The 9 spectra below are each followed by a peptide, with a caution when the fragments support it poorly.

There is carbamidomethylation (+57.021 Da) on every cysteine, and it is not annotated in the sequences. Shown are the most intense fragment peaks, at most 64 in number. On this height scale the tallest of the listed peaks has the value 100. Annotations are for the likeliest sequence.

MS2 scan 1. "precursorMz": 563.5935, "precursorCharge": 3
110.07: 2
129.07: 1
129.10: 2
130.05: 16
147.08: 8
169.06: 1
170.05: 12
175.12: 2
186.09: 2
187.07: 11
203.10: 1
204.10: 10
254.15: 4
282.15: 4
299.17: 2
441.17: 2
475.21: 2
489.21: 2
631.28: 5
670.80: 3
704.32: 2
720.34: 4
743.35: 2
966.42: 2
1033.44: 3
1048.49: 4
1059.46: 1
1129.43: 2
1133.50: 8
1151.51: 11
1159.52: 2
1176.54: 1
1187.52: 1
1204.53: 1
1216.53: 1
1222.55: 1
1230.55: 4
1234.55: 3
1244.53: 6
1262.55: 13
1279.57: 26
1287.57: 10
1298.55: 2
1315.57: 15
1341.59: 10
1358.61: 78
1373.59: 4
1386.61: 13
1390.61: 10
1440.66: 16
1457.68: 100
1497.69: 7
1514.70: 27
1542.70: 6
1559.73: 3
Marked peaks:
1542.70  y14-NH3
720.34  y6
1559.73  y14
110.07  imm(H)
175.12  y1
Top candidate: EDNISSSHVCKADAR
Confidence in the match: 0.35

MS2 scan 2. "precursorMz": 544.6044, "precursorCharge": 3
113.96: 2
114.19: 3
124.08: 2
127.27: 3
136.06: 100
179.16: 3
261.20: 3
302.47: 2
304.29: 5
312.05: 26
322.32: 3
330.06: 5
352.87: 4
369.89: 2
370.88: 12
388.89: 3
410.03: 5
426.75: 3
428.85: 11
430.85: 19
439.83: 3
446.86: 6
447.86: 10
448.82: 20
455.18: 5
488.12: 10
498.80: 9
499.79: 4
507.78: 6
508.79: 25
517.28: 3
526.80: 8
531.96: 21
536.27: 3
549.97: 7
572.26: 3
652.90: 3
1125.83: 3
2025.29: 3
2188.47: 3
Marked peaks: -
Top candidate: no peptide assigned

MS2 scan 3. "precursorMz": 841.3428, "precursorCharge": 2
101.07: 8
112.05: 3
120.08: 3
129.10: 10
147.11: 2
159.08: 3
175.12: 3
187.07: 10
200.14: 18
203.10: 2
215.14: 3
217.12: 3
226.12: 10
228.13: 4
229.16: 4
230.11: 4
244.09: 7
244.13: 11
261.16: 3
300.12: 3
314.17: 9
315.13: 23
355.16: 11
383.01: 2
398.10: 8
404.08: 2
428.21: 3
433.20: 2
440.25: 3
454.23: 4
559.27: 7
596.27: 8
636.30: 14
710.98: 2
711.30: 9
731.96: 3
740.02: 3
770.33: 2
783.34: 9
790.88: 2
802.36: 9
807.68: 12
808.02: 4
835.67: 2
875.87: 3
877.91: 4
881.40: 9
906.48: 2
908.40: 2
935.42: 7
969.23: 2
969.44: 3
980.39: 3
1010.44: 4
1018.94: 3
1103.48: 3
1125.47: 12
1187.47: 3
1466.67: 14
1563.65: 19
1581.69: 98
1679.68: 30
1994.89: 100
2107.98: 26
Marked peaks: -
Top candidate: unknown

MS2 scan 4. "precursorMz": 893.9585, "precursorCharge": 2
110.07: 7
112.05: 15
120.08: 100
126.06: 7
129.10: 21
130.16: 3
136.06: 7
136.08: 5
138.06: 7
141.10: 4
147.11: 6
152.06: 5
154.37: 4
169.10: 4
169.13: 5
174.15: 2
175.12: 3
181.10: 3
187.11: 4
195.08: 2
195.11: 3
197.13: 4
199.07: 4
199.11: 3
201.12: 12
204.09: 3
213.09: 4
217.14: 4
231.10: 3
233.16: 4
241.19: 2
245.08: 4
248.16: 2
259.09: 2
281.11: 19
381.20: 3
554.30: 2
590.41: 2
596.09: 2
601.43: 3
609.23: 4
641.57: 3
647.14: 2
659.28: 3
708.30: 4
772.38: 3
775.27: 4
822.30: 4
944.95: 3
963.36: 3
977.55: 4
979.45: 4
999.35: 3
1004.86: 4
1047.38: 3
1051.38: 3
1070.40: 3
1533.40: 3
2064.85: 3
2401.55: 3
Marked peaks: -
Top candidate: no confident match

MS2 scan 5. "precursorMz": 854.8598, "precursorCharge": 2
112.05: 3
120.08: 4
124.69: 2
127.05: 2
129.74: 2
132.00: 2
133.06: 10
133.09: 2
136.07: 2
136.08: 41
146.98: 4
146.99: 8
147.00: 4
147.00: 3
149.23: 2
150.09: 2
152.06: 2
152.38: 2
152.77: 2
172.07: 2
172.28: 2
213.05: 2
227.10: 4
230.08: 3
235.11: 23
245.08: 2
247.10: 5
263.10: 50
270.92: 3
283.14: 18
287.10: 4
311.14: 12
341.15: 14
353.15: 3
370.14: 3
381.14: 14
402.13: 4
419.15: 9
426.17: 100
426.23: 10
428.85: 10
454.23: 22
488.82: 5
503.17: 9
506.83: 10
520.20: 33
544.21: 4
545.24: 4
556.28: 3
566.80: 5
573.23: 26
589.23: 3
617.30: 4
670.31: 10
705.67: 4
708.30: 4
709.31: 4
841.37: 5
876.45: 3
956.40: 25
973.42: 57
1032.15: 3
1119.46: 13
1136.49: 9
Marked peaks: -
Top candidate: unknown

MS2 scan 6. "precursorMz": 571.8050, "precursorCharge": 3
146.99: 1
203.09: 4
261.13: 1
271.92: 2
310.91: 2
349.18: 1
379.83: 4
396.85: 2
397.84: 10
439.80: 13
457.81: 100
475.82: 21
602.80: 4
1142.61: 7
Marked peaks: -
Top candidate: no reliable match

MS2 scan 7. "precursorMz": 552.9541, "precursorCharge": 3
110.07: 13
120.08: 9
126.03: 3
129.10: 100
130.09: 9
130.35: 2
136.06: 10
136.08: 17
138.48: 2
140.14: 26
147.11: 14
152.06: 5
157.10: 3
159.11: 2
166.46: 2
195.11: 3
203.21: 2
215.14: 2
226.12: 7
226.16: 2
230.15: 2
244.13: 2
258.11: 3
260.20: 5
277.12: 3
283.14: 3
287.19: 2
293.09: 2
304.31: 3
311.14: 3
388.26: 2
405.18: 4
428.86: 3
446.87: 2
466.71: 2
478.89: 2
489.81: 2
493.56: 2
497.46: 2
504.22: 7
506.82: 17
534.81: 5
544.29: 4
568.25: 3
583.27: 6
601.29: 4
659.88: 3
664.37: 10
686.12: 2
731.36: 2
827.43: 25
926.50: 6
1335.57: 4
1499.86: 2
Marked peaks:
129.10  y1-H2O
827.43  y6
136.08  imm(Y)
147.11  y1
664.37  y5
130.09  y1-NH3
120.08  imm(F)
926.50  y7
260.20  y2
405.18  int(FEQ)
568.25  int(YFEQ)
230.15  b2
388.26  y3
731.36  b6
Top candidate: TKEEDKVYFEQLK
Confidence in the match: 0.98
Matched intensity: 55%; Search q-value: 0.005

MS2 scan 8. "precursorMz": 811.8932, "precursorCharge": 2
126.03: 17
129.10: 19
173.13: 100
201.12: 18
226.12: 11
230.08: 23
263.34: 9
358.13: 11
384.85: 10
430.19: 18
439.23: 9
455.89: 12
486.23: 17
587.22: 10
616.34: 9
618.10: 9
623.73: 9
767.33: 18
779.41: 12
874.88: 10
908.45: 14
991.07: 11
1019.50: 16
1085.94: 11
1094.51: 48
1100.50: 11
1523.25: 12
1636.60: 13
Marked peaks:
173.13  a2
1094.51  y8
230.08  int(ND)
129.10  y1-H2O
201.12  b2
430.19  b4
486.23  y4-NH3
908.45  y7
779.41  y6
616.34  y5
Top candidate: TVNDVWEYIQNNK
Confidence in the match: 0.99
Matched intensity: 57%; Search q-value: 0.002

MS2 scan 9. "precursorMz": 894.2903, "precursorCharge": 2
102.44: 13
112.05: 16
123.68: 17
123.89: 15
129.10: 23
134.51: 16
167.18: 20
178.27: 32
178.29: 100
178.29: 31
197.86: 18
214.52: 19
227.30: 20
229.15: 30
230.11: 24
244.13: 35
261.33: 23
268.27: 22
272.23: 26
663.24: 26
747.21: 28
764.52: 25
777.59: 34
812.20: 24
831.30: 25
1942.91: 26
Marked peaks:
244.13  b2
Top candidate: KDDDSS(ph)DEDES(ph)VMR
Confidence in the match: 0.10
Alternatives: KDDDS(ph)S(ph)DEDESVMR (confidence 0.10); KDDDS(ph)SDEDES(ph)VMR (confidence 0.10)
These differ only in where the modification sits.

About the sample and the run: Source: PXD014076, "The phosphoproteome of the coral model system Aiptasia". The sample was obtained from Exaiptasia diaphana. Urea lysis, FASP trypsin/Lys-C digestion, high pH reversed-phase fractionation, TiO2 phosphopeptide enrichment, nanoLC on C18 with Q Exactive HF (DDA) or Orbitrap Fusion Lumos (DIA). Peptides were generated by digestion with trypsin. Fragment peaks have been charge-reduced to 1+ wherever their charge could be determined.